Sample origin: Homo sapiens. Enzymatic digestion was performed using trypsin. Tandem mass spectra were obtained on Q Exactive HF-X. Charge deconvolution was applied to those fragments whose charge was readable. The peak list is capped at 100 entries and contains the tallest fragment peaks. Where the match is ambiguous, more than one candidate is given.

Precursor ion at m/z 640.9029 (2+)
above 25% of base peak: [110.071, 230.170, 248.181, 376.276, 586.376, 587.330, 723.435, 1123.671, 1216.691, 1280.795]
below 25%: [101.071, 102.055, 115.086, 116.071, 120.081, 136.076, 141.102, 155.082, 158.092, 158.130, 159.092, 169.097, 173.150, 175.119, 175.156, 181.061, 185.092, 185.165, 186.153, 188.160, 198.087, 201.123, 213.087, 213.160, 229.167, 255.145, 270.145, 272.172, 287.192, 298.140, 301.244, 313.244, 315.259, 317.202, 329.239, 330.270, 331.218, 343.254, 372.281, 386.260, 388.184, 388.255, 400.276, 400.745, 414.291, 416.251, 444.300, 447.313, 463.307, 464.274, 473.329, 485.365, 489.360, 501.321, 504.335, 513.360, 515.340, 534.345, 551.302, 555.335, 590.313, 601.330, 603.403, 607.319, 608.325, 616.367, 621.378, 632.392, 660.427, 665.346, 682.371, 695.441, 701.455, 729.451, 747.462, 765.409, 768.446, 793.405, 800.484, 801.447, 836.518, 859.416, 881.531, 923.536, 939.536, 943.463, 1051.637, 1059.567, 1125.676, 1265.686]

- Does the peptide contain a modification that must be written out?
  Yes. Reportable: a TMT 6/10/11-plex tag on the N-terminus and a TMT 6/10/11-plex tag on K8.

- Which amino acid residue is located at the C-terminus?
  Lysine (K)

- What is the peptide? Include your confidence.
  (tmt)-GLLFSASK(tmt)
Assignment confidence: 0.99

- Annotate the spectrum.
  120.081 = immonium F; 230.170 = tag ion; 287.192 = b(1); 372.281 = a(2); 376.276 = y(1); 400.276 = b(2); 463.307 = y(2); 485.365 = a(3); 513.360 = b(3); 534.345 = y(3); 621.378 = y(4); 632.392 = precursor-NH3++; 660.427 = b(4); 729.451 = b(5)-H2O; 747.462 = b(5); 768.446 = y(5); 800.484 = b(6)-H2O; 881.531 = y(6); 1280.795 = precursor

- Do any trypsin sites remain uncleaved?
  Missed sites: 0.

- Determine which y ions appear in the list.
  y1, y2, y3, y4, y5 and y6.

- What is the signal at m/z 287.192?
  At m/z 287.192 the ion is b(1), which denotes the first residue (G), charge 1+.